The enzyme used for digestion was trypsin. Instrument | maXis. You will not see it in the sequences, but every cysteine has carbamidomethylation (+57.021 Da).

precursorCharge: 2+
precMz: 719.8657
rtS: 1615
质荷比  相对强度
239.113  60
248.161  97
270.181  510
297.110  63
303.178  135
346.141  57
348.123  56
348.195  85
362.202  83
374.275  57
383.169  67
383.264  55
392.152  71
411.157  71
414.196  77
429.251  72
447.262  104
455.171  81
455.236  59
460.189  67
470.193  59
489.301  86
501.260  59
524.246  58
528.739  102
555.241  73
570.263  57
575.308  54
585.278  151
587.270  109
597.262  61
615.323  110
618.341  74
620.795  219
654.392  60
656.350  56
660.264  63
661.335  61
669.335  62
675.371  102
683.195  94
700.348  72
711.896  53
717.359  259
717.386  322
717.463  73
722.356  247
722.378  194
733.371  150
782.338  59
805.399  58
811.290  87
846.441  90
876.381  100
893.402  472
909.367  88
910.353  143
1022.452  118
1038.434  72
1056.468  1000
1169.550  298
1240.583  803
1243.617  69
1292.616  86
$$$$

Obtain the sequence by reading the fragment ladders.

The neutral mass of the precursor (m/z 719.8657, 2+) is 1437.717 Da.

y ions: C-terminus first, starting mass water plus a proton (19.018):
y? 374.275: +355.257 = an unresolved gap
y? 489.301: +115.026 = D
y? 618.341: +129.040 = E
y? 733.371: +115.030 = D
y? 893.402: +160.031 = C(+57.02)
y? 1056.468: +163.066 = Y
y? 1169.550: +113.082 = L/I
y? 1240.583: +71.033 = A
What remains between the final y ion and the whole peptide (MH+)? 198.14 = perhaps V + V

b ladder, starting at 1.007 for a proton, read from the N-terminus:
b? 270.181: +269.174 = maybe L/I + R; order not shown
b? 383.264: +113.083 = L/I
b? 1292.616: +909.352 = an unresolved gap
From the last b ion to the whole peptide (MH+ - H2O): 128.10 = K

Between the cleavages of b 1292.616 and y 374.275, by the precursor mass: 227.16 = maybe K + V; order not shown

The steps fix [198.14]ALYCDED[227.16]K, where a mass stands for residues that they leave open. Each L may be isoleucine.

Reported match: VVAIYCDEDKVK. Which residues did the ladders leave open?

VV weighs 198.137, for the gap of 198.14.
KV weighs 227.163, for the gap of 227.16.
Its calculated mass is 1437.717 Da, and the precursor gives 1437.717.

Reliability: 0.99
Matched peaks:
- y8, 1056.468
- y10, 1240.583
- b3, 270.181
- y7, 893.402
- y9, 1169.550
- y10^2, 620.795
- y9^2, 585.278
- y6, 733.371
- VAIY internal, 447.262
- y8^2, 528.739
- y7-NH3, 876.381
- b11, 1292.616
- y4, 489.301
- y5, 618.341
- y3, 374.275
- b4, 383.264